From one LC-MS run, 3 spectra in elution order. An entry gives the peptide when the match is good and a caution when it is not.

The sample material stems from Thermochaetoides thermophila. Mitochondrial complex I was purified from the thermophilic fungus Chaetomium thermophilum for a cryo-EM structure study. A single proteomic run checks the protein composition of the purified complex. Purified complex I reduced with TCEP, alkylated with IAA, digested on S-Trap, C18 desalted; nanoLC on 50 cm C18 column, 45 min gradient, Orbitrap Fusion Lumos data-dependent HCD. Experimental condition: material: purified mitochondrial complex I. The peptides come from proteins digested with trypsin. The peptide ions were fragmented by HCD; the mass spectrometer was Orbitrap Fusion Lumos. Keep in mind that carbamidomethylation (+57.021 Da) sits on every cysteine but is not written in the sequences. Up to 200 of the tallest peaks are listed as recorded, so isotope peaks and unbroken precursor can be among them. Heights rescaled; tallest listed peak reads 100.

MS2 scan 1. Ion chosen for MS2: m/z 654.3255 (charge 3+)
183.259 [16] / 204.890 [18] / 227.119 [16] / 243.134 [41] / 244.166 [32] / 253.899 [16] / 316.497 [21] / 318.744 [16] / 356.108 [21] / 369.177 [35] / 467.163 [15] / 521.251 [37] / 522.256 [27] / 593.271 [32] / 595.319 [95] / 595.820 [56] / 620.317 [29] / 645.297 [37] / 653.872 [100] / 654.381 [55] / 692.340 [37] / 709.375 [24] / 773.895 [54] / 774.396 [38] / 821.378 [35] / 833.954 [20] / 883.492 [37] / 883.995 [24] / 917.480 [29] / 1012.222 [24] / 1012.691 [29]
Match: EGDIEIDPQVLREEYR
Posterior probability: 0.60
Alternative assignments: other 0.40
Fragment assignments: y(9)++ = 595.319 | y(11)++ = 709.375 | y(12)++ = 773.895 | y(9)++ isotope = 595.820 | y(12)++ isotope = 774.396

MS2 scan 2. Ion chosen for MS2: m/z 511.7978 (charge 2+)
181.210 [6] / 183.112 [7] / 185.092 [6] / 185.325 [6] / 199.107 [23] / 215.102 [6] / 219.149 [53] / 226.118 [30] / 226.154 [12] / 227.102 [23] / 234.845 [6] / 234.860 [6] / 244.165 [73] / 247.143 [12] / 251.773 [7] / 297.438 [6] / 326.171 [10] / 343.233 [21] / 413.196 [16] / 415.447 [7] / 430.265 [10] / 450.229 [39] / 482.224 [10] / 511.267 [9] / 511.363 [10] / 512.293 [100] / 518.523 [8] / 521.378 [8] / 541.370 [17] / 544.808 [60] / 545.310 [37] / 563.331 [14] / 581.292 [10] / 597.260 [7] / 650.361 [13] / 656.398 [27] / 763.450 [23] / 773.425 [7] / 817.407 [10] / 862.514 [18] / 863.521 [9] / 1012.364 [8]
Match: no reliable match

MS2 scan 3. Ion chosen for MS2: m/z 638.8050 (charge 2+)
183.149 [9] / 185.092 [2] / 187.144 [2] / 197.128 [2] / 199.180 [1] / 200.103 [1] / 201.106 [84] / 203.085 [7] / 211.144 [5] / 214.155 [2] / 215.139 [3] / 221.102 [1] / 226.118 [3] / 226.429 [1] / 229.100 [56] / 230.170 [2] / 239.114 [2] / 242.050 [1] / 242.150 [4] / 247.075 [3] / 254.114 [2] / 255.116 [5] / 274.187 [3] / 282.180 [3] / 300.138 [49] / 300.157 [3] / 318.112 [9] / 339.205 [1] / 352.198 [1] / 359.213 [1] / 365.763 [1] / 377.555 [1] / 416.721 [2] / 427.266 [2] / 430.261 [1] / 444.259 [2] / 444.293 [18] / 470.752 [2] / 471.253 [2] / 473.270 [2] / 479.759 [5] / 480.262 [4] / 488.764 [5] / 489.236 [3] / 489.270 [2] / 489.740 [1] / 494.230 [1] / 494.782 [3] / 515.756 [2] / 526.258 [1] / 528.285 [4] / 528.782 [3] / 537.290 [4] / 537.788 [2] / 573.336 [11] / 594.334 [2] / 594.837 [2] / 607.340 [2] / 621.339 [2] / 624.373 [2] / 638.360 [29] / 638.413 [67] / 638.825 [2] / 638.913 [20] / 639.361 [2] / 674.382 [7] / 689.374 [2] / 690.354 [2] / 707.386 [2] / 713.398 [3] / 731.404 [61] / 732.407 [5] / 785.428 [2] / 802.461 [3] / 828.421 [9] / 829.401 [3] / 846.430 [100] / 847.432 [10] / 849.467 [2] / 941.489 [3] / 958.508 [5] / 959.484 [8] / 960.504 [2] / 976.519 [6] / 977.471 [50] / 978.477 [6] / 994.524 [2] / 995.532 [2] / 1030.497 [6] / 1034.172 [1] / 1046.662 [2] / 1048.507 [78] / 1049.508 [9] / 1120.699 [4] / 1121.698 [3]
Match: unidentified